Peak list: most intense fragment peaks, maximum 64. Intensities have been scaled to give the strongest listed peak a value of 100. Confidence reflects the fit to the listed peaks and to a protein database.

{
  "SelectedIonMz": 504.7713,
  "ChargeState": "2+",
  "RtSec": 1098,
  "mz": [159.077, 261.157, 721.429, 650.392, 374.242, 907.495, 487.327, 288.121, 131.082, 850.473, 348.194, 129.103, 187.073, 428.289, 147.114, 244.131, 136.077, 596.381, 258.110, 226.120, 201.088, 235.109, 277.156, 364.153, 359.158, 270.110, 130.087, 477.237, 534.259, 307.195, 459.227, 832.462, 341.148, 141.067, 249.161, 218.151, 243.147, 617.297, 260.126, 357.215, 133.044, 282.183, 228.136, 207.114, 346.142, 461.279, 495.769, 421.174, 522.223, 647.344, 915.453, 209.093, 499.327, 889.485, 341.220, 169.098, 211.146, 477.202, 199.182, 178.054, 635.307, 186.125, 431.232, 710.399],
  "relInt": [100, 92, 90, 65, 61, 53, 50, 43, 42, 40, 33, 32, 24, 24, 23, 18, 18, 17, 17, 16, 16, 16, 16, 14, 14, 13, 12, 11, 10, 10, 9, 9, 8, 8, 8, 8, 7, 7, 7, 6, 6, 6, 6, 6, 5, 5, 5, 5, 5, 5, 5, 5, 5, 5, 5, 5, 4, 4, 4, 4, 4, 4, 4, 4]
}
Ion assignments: y1 at 147.114; y2 at 261.157; y3 at 374.242; y4 at 487.327; y5 at 650.392; y6 at 721.429; y7 at 850.473; y8 at 907.495; b2 at 159.077; b3 at 288.121; b4 at 359.158; b5 at 522.223; b6 at 635.307; y1-H2O at 129.103; y1-NH3 at 130.087; y2-H2O at 243.147; y2-NH3 at 244.131; y3-NH3 at 357.215; y7-H2O at 832.462; y8-H2O at 889.485; b2-H2O at 141.067; b3-H2O at 270.110; b4-H2O at 341.148; b6-H2O at 617.297; a2 at 131.082; a3 at 260.126; precursor-H2O^2 at 495.769; int(GE) at 187.073; int(EA) at 201.088; int(AY-CO) at 207.114; int(IN) at 228.136; int(AY) at 235.109; int(YL-CO) at 249.161; int(GEA) at 258.110; int(YL) at 277.156; int(LIN) at 341.220; int(EAY-H2O) at 346.142; int(AYL) at 348.194; int(EAY) at 364.153; int(GEAY) at 421.174; int(AYLI) at 461.279; int(EAYL) at 477.237; immonium Y at 136.077
Ranking: {"TGEAYLINK": 0.99}
Elemental formula: C45H73N11O15; Theoretical neutral mass: 1007.5288 Da; Precursor error: -0.7 ppm; Matched intensity: 87%; Neutral mass: 1007.528 Da; Residues whose order the peaks leave open: none

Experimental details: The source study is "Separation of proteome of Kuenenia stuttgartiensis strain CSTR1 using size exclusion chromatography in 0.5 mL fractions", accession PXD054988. The sample derives from Candidatus Kuenenia stuttgartensis. Recorded for this sample: run type: fraction series; strain: CSTR1; material: cell extract; extract: size exclusion fraction F3 (0.5 mL); fraction: F3. The enzyme used for digestion was trypsin. The instrument in this experiment was Orbitrap Fusion; ions were fragmented by HCD.